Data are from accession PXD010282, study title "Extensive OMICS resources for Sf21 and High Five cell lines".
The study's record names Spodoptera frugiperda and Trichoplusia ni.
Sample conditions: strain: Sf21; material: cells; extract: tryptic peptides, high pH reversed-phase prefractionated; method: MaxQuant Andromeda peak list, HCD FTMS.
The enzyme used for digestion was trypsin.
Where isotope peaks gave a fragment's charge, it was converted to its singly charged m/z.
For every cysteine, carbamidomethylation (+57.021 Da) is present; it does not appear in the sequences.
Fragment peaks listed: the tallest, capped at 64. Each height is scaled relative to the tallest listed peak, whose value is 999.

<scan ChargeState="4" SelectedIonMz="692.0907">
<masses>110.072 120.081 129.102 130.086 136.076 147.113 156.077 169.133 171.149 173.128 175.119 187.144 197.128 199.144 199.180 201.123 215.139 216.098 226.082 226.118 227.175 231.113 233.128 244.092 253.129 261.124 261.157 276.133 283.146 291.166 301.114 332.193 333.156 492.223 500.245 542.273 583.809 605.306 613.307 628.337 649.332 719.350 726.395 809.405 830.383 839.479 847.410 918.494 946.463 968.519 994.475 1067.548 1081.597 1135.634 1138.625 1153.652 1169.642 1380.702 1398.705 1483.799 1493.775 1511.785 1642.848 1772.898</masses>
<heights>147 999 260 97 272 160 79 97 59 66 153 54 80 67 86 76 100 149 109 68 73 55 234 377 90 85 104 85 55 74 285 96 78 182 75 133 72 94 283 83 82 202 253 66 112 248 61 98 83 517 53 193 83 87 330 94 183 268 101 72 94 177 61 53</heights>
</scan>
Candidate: IRDDKPVQDVMTLMEFQNLCANK (confident)
Modifications: only the fixed ones
Precursor error: -0.3 ppm
Share of listed intensity explained: 39%
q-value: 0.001
Fragment assignments: 120.081 is imm. F | 129.102 is y(1)-H2O | 130.086 is y(1)-NH3 | 147.113 is y(1) | 261.157 is y(2) | 332.193 is y(3) | 492.223 is y(4) | 500.245 is b(4) | 583.809 is b(10) 2+ | 605.306 is y(5) | 628.337 is b(5) | 649.332 is b(11) 2+ | 719.350 is y(6) | 830.383 is y(7)-NH3 | 847.410 is y(7) | 994.475 is y(8) | 1067.548 is b(9) | 1380.702 is b(12)-H2O | 1398.705 is b(12) | 1483.799 is a(13) | 1493.775 is b(13)-H2O | 1511.785 is b(13)